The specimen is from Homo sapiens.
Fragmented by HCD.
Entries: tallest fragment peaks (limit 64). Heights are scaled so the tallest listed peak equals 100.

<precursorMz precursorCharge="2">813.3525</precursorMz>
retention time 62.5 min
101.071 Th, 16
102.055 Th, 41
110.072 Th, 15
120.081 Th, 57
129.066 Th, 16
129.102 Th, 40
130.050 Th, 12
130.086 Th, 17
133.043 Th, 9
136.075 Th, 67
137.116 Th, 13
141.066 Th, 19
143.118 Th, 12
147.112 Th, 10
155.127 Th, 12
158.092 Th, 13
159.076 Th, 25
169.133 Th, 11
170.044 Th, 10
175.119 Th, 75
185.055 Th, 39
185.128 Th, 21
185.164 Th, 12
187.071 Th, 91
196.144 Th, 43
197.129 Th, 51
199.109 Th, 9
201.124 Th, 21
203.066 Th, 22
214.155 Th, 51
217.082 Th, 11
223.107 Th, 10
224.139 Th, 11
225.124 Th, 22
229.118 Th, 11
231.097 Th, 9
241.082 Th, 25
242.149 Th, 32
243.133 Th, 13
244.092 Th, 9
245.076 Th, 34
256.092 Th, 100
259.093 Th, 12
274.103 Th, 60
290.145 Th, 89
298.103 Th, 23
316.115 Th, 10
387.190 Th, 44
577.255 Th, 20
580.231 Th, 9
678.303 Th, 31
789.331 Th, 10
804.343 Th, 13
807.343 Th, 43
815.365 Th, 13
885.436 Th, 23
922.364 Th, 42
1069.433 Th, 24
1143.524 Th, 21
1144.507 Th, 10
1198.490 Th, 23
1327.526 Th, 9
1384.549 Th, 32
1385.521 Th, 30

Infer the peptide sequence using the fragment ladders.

Precursor (2+) at m/z 813.3525: neutral mass 1624.690 Da.

Reading the y ions from the C-terminus, with water plus a proton (19.018) as the start:
y1 175.119: +156.101 = R
y2 290.145: +115.026 = D
y 577.255: +287.110 = a gap that fits T + W (order open)
y 678.303: +101.048 = T
y 807.343: +129.040 = E
y 922.364: +115.021 = D
y 1069.433: +147.069 = F
y 1198.490: +129.057 = E
y 1327.526: +129.036 = E
y 1384.549: +57.023 = G
From the final y ion to the whole peptide (MH+): 241.15 = a gap that fits L/I + Q (order open)

That gives [241.15]GEEFDET[287.110]DR; these steps do not settle the rest.

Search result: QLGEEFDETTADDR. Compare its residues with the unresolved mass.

241.15 Da is QL, whose residues add up to 241.143.
287.110 Da is TAD, whose residues add up to 287.112.
The peptide's calculated mass is 1624.685 Da.

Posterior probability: 99%
Peak labels: 101.071 a1; 102.055 imm. E; 120.081 imm. F; 158.092 y1-NH3; 175.119 y1; 214.155 a2; 224.139 b2-H2O; 225.124 b2-NH3; 242.149 b2; 290.145 y2; 298.103 internal-GEE-H2O; 316.115 internal-GEE; 577.255 y5; 678.303 y6; 789.331 y7-H2O; 804.343 precursor-H2O²⁺; 807.343 y7; 922.364 y8; 1069.433 y9; 1198.490 y10; 1327.526 y11; 1384.549 y12